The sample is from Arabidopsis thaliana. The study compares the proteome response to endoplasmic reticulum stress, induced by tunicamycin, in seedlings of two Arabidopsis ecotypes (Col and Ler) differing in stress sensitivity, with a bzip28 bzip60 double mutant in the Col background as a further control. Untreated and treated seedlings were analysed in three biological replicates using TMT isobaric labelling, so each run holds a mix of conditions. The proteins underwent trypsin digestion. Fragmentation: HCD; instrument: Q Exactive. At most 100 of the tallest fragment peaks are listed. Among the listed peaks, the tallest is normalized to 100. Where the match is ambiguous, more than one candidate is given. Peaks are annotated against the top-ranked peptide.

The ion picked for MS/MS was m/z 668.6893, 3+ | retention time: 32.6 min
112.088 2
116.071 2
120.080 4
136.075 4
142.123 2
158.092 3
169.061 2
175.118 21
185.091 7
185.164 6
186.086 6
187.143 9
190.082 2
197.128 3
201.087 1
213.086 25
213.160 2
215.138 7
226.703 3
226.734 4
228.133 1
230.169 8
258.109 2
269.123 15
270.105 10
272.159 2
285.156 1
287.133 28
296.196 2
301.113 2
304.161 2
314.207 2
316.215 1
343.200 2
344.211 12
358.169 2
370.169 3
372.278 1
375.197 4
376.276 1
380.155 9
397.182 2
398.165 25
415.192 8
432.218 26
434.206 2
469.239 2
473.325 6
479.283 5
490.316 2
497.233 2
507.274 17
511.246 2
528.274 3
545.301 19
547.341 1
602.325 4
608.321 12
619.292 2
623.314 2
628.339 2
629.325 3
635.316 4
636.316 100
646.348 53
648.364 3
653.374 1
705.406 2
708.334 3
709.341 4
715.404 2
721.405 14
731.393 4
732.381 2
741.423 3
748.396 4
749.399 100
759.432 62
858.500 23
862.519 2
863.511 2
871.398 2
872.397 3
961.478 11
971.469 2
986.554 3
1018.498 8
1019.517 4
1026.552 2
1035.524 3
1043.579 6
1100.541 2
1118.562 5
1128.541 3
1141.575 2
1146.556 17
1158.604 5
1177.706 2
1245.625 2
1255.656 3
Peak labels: b4 (749.40) | b3 (636.32) | y7 (759.43) | y6 (646.35) | y2-NH3 (287.13) | y4 (432.22) | internal PD (213.09) | internal PDGQ (398.17) | y8 (858.50) | y1 (175.12) | y5 (545.30) | b8 (1146.56) | b2 (507.27) | a4 (721.41) | a3 (608.32) | b1 (344.21) | b6 (961.48) | internal PDG (270.11) | internal IT-CO (187.14) | cleaved tag (230.17) | b7 (1018.50) | y4-NH3 (415.19) | internal PD-CO (185.09) | internal IT (215.14) | internal GQ (186.09) | y10 (1043.58) | internal VI-CO (185.16) | a2 (479.28) | a8 (1118.56) | y11 (1158.60) | immonium Y (136.08) | b4-H2O (731.39) | b7 isotope (1019.52) | y3 (375.20) | y1-NH3 (158.09) | y5-NH3 (528.27) | b8-H2O (1128.54) | y6-NH3 (629.33) | internal IT-H2O (197.13) | y7-H2O (741.42) | y12 (1255.66) | y9 (986.55) | y10-NH3 (1026.55) | y3-NH3 (358.17) | internal DGQ (301.11) | internal TIG (272.16) | b9 (1245.63) | immonium R-NH3 (112.09) | y2 (304.16) | y11-NH3 (1141.58) | internal PDGQV (497.23) | internal TIGA (343.20) | internal GAE (258.11) | b3-NH3 (619.29) | internal VIT-H2O (296.20) | internal VI (213.16) | internal VIT (314.21) | a1 (316.22) | internal AE (201.09) | internal GQV (285.16) | internal QV (228.13)
Best match: [+229.1629]-NYELPDGQVITIGAER
Confidence in the match: confident, 99%
Competing matches: -
Molecular formula: C85[13C]4H143N22[15N]O29
Calculated monoisotopic mass: 2003.0527 Da
Cleavages seen: 15 of 15
Stretches of unproven order: none